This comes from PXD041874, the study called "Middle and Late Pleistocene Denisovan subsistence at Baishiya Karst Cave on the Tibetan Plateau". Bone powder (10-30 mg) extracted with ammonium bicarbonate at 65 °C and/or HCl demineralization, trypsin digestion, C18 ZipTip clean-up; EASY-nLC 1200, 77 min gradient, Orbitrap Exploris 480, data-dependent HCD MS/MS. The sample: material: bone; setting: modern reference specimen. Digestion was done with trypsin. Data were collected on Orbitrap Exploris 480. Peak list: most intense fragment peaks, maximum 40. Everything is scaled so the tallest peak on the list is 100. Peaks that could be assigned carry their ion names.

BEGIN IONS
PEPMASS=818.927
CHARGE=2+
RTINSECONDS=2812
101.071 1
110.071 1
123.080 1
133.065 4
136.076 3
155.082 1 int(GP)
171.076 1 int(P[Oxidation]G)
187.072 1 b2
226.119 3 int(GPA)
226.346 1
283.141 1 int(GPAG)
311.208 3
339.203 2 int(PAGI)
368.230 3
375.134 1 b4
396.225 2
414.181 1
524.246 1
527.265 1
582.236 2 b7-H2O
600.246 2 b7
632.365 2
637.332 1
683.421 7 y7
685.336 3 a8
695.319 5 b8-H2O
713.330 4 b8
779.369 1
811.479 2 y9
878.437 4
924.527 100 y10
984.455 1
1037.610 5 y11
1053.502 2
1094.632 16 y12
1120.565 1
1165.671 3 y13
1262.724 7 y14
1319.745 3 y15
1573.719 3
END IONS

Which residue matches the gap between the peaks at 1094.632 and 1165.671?
The gap comes to 71.039. The residue that fits is alanine (A), residue mass 71.037.

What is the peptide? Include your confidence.
GEMGPAGIP[Oxidation]GAPGLLGAR
Conf.: 90%

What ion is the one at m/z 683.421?
m/z 683.421 is due to y7, that is, the last 7 residues (PGLLGAR), charge 1+.